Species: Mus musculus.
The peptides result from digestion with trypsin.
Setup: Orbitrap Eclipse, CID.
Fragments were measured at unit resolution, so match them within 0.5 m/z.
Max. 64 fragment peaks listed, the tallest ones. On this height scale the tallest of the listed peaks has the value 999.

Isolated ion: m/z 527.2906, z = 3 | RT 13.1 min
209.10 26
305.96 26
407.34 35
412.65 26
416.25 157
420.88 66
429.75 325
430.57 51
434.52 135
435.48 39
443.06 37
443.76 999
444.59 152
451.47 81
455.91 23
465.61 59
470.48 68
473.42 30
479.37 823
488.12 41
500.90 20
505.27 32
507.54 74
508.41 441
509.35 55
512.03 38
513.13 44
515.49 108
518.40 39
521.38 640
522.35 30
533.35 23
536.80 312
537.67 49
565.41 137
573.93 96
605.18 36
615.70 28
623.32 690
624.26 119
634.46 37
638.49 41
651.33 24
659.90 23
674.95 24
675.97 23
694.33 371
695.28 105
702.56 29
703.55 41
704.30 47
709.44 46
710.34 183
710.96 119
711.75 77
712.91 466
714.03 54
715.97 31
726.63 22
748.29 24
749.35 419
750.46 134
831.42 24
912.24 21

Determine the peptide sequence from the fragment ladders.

Given a precursor m/z of 527.2906 and a charge of 3+, the neutral mass equals 1578.850 Da.

y series, read from the C-terminus, starting from water plus a proton (19.018):
y1 451.47: +432.45 = K(+304.21)
y2 508.41: +56.94 = G
y3 623.32: +114.91 = D
y4 694.33: +71.01 = A
y5 831.42: +137.09 = H
The whole peptide (MH+) lies 748.44 above the last y ion, matching an open gap

For the b series, read from the N-terminus and start from a proton (1.007):
b2 533.35: +532.34 = a gap (could be D + L/I, or E + V, or M + P, or N + N, after taking off the terminal +304.21, in either order)
b3 634.46: +101.11 = T
b4 749.35: +114.89 = D

The steps fix {532.34}TDHADGK(+304.21), where a mass stands for residues that they leave open.

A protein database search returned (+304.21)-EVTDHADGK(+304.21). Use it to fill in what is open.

532.34 = (+304.21)-EV (calculated 532.318)
Its calculated mass is 1578.850 Da, and the precursor gives 1578.850.

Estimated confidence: 99%
Annotated peaks: 451.47 y1, 508.41 y2, 623.32 y3, 694.33 y4, 831.42 y5, 416.25 y5^2+, 573.93 y8^2+, 533.35 b2, 634.46 b3, 749.35 b4, 443.76 b5^2+, 479.37 b6^2+, 536.80 b7^2+, 565.41 b8^2+, 505.27 a2, 515.49 y7-H2O^2+ or b2-H2O, 521.38 precursor-H2O^3+, 509.35 y2 iso1, 624.26 y3 iso1, 695.28 y4 iso1, 750.46 b4 iso1